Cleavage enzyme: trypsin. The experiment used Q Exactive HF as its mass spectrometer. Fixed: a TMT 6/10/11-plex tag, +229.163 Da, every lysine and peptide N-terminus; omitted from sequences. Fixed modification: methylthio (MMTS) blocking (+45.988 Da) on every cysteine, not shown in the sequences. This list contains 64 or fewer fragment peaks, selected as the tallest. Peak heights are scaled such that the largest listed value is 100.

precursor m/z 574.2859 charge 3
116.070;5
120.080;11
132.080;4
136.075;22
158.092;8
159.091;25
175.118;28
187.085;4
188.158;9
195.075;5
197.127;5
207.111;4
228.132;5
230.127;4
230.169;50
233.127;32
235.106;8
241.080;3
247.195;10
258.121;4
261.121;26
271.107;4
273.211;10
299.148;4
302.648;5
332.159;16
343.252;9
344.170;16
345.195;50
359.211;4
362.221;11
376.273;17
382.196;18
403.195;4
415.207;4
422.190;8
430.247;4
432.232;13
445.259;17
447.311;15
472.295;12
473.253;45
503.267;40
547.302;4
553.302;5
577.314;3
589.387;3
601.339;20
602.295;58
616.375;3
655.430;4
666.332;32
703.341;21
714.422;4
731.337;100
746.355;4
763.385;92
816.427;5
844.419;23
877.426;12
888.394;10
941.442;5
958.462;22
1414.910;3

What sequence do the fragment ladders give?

With m/z 574.2859 and charge 3+, the precursor has a neutral mass of 1719.836 Da.

y series (read from the C-terminus; start 19.018, water plus a proton):
y1 175.118: +156.100 = R
y3 432.232: +257.114 = a gap (could be A + W, or E + Q, in either order)
y4 503.267: +71.035 = A
y5 666.332: +163.065 = Y
y6 763.385: +97.053 = P
y7 877.426: +114.041 = N
MH+ exceeds the last y ion by 843.42, corresponding to a stretch that the mass alone does not identify

b-ion series, N-terminus onward, starting at 1.007 (a proton):
b1 345.195: +344.188 = D with the terminal +229.16
b2 473.253: +128.058 = Q
b3 602.295: +129.042 = E
b4 731.337: +129.042 = E
b5 844.419: +113.082 = L/I
b6 958.462: +114.043 = N

From these steps alone: DQEELNPYA<gap 257.114>R. Each L may be isoleucine.

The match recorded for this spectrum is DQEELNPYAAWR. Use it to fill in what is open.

- AW: calculated 257.116, observed 257.114
Whole peptide: calculated 1719.842 Da, measured 1719.836.

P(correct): 99%
Fragment ions: 175.118 [y1]; 432.232 [y3]; 503.267 [y4]; 666.332 [y5]; 763.385 [y6]; 382.196 [y6^2]; 877.426 [y7]; 345.195 [b1]; 473.253 [b2]; 602.295 [b3]; 731.337 [b4]; 844.419 [b5]; 958.462 [b6]; 158.092 [y1-NH3]; 344.170 [y2-NH3]; 415.207 [y3-NH3]; 746.355 [y6-NH3]; 941.442 [b6-NH3]; 445.259 [a2]; 703.341 [a4]; 816.427 [a5]; 207.111 [int(YA-CO)]; 228.132 [int(LN)]; 230.127 [int(AW-CO)]; 233.127 [int(PY-CO)]; 235.106 [int(YA)]; 258.121 [int(AW)]; 261.121 [int(PY)]; 332.159 [int(PYA)]; 403.195 [int(PYAA)]; 136.075 [Imm-Y]; 159.091 [Imm-W]; 230.169 [tag ion]